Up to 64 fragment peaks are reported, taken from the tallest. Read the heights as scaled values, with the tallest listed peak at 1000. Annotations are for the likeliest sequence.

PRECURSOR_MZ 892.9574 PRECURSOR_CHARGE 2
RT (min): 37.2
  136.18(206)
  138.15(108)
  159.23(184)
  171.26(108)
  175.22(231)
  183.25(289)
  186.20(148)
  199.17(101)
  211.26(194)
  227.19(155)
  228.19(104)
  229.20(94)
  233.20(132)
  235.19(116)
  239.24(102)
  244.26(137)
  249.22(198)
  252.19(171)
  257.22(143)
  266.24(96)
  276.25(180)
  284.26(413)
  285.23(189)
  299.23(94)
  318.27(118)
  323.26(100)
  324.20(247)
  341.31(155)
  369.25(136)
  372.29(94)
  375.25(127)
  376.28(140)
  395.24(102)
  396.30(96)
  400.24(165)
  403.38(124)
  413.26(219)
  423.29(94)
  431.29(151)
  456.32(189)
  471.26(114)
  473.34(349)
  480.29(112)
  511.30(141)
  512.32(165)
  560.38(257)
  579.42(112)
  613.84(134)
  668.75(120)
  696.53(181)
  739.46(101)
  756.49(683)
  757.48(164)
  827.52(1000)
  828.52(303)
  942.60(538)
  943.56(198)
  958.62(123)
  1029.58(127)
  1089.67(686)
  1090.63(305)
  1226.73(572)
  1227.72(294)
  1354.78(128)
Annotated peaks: 175.22 (y1 +R); 376.28 (y3 +SN); 473.34 (y4 +P); 560.38 (y5 +S); 756.49 (y7 +PV); 827.52 (y8 +A); 942.60 (y9 +D); 1089.67 (y10 +F); 1226.73 (y11 +H); 1354.78 (y12 +Q); 171.26 (b2 +LG); 284.26 (b3 +I); 431.29 (b4 +F); 696.53 (b6 +QH); 958.62 (b8 +FD); 1029.58 (b9 +A); 456.32 (y4-NH3); 739.46 (y7-NH3); 266.24 (b3-H2O); 413.26 (b4-H2O); 403.38 (a4); 757.48 (y7 isotope); 828.52 (y8 isotope); 943.56 (y9 isotope); 1090.63 (y10 isotope); 1227.72 (y11 isotope)
Top hit: LGIFQHFDAPVSPSNR (99%)
Modifications: none; Formula: C81H121N23O23; Matched intensity: 59%; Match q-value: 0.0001; Protein match: Presequence protease, mitochondrial (413657, A0A7M7H675); Protein positions: 937-952; Precursor neutral mass: 1783.900 Da; Stretches of unproven order: L1-G2, P10-V11, S14-N15

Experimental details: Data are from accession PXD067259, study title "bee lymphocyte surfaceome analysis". The sample originates from Apis mellifera. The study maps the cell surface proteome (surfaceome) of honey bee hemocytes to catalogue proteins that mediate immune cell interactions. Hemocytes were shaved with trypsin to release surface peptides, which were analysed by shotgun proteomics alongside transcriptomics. Sample conditions: material: hemocytes; extract: cell-surface tryptic shaving peptides. The proteins had been digested by trypsin. These are HCD spectra acquired on Orbitrap Exploris 240. Expect fragment mass errors of up to 0.5 m/z.